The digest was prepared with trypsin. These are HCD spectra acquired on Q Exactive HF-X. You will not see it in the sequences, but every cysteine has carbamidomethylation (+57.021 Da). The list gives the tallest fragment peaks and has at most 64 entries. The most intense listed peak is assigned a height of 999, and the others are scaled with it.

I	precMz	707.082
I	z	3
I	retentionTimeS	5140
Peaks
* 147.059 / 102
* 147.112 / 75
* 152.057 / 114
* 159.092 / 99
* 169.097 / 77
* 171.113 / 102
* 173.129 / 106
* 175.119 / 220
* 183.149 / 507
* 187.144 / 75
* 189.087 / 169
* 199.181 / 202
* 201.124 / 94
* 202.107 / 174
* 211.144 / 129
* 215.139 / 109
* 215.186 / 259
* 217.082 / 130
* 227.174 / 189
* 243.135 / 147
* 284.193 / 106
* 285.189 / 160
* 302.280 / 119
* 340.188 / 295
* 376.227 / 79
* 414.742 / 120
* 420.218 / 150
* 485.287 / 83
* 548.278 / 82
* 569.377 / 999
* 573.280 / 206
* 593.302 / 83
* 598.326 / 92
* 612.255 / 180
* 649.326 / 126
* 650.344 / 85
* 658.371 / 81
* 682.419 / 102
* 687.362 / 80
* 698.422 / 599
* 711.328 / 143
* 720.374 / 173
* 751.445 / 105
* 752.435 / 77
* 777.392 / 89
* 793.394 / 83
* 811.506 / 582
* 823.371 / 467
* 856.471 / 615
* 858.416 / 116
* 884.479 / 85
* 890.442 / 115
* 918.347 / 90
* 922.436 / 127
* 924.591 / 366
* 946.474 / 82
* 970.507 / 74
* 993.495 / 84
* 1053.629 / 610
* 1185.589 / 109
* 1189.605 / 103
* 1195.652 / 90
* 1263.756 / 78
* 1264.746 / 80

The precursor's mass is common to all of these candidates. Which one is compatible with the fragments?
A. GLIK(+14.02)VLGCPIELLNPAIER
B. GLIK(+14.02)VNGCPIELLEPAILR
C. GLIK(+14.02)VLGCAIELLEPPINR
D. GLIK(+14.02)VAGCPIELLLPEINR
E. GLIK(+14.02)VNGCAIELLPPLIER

It's B: GLIK(+14.02)VNGCPIELLEPAILR. Count of matched b and y ions: 4 for A, 13 for B, 4 for C, 3 for D and 5 for E.

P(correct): 0.99
Fragment ions: {"169.097": "internal PA", "171.113": "b2+", "175.119": "y1+", "183.149": "internal PI-CO", "199.181": "internal LI-CO", "211.144": "internal PI", "215.139": "internal IE-CO", "227.174": "internal LI", "243.135": "internal IE", "284.193": "b3+", "285.189": "y5++", "340.188": "internal PIE", "420.218": "b8-NH3++", "569.377": "y5+", "598.326": "b11++", "698.422": "y6+", "811.506": "y7+", "856.471": "b8+", "924.591": "y8+", "1053.629": "y9+", "1195.652": "b11+", "1263.756": "y11+"}